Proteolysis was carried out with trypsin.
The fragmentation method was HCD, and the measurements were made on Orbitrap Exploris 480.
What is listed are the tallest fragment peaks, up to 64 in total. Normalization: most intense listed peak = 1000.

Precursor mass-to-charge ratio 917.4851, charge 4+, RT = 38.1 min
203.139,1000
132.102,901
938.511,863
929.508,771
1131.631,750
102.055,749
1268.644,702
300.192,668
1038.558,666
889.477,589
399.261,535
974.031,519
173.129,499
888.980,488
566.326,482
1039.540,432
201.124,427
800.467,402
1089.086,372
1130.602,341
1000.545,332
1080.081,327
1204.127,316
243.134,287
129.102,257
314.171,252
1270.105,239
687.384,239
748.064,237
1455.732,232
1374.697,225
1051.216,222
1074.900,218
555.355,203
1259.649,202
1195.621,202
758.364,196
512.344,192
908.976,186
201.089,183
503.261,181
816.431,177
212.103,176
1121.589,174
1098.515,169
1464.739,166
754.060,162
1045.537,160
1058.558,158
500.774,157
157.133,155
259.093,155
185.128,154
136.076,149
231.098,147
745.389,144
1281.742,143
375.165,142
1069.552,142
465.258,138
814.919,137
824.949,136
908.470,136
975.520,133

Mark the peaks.
132.102	y1 +L
203.139	y2 +A
1131.631	y10
566.326	y10++
201.124	b2 +SI
300.192	b3 +V
399.261	b4 +V
512.344	b5 +L
1281.742	b12
824.949	b15++ +HTE
888.980	b16++ +Q
938.511	b17++ +V
974.031	b18++ +A
1038.558	b19++ +E
1089.086	b20++ +T
1204.127	b22++ +TE
1268.644	b23++ +E
1455.732	b26++ +PNY
1051.216	b28+++ +KL
1074.900	b29+++ +A
185.128	y2-H2O
314.171	y3-H2O
816.431	b15-NH3++
929.508	b17-H2O++
1080.081	b20-H2O++
1130.602	b21-H2O++
1195.621	b22-NH3++
1259.649	b23-H2O++
173.129	a2
201.089	int AE
212.103	int PN
231.098	int TE
243.134	int LE
259.093	int EE
375.165	int PNY
503.261	int PNYK
687.384	int PNYKLA
102.055	E immonium
136.076	Y immonium
889.477	b16++ isotope

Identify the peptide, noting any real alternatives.
SIVVLNEEGKVIHTEQVAETTEEPNYKLALEAL
Certainty: very high

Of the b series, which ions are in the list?
b2, b3, b4, b5, b12, b15, b16, b17, b18, b19, b20, b22, b23, b26, b28 and b29.

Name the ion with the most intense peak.
The peak at m/z 203.139 belongs to y2, i.e. the last 2 residues (AL), charge 1+.

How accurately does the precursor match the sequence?
Referenced to the computed m/z of 917.4833, the error is +2.0 ppm.